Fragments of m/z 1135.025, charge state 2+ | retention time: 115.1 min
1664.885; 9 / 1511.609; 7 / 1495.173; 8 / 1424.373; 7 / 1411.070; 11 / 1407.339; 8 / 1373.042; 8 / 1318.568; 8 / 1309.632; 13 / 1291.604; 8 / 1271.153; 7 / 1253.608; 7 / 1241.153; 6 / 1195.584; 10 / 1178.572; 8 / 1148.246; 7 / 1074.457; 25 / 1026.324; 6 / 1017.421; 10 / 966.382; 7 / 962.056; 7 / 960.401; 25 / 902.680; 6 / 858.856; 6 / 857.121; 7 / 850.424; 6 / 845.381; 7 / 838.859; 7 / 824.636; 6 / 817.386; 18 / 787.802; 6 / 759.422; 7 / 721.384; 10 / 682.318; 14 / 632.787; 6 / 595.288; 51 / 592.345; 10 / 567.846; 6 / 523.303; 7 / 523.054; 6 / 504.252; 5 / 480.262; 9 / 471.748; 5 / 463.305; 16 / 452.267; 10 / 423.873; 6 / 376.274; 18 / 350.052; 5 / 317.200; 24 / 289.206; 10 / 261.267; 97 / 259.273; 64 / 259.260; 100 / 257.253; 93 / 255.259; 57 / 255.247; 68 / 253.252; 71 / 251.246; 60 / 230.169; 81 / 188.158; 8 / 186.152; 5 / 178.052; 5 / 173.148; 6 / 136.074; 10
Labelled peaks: 136.07 is immonium Y | 230.17 is cleaved tag | 289.21 is a1 | 317.20 is b1 | 376.27 is y1 | 452.27 is a2 | 463.31 is y2 | 480.26 is b2 | 592.35 is y3 | 595.29 is b3 | 682.32 is b4 | 721.38 is y4 | 817.39 is a5 | 845.38 is b5 | 850.42 is y5 | 960.40 is b6 | 1017.42 is b7 | 1074.46 is b8 | 1178.57 is y8-NH3 | 1195.58 is y8 | 1291.60 is y10-H2O | 1309.63 is y10 | 1318.57 is b10
Matches:
- [TMT6plex]-SYDSYDGGPFTEEESK[TMT6plex] - 0.99
Mods: a TMT 6/10/11-plex tag on the N-terminus and a TMT 6/10/11-plex tag on K16; Theoretical neutral mass: 2268.0476 Da; Backbone bonds with an ion: 14 of 15; Measured neutral mass: 2268.035 Da

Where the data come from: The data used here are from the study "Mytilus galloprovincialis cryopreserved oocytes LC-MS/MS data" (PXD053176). Material from Mytilus galloprovincialis was analysed. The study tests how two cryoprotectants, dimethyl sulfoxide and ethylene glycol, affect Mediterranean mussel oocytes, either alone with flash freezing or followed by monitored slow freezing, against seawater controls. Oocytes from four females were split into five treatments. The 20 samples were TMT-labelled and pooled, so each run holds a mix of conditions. Sample conditions: material: oocytes; multiplexed conditions: seawater control, DMSO 1.5 M, ethylene glycol 1.5 M, each cryoprotectant with flash freezing or monitored slow freezing; fraction: 1. The digest was prepared with trypsin. The experiment used LTQ Orbitrap Elite as its mass spectrometer.